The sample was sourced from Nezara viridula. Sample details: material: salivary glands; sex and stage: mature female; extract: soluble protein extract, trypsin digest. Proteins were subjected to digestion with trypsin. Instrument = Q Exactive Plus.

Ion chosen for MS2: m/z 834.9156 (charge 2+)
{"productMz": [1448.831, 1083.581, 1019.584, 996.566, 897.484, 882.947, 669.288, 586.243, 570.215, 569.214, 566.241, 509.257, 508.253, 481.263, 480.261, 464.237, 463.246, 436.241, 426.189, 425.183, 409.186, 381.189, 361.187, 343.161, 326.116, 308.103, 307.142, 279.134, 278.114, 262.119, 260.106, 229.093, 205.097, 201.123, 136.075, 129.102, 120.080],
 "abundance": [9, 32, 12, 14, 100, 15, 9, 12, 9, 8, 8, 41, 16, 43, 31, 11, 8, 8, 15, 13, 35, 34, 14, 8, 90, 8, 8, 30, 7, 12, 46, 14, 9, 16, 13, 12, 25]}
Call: DINNESVPVLM(+15.99)FFK
Assignment confidence: highly likely
Formula: C76H117N17O23S; Theoretical neutral mass: 1667.8229 Da; Precursor mass error: -3.7 ppm; Intensity explained: 30%; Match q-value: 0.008; Source protein: Translationally-controlled tumor protein homolog (NEZAVI_LOCUS6380, A0A9P0ME22); Location: 151-164; Organism: Nezara viridula
Matched peaks:
ion	m/z
F immonium	120.080
y1-H2O	129.102
a2	201.123
b3	343.161
b5-NH3	569.214
b5	586.243
y7	897.484
y8	996.566
y9-CH4SO	1019.584
y9	1083.581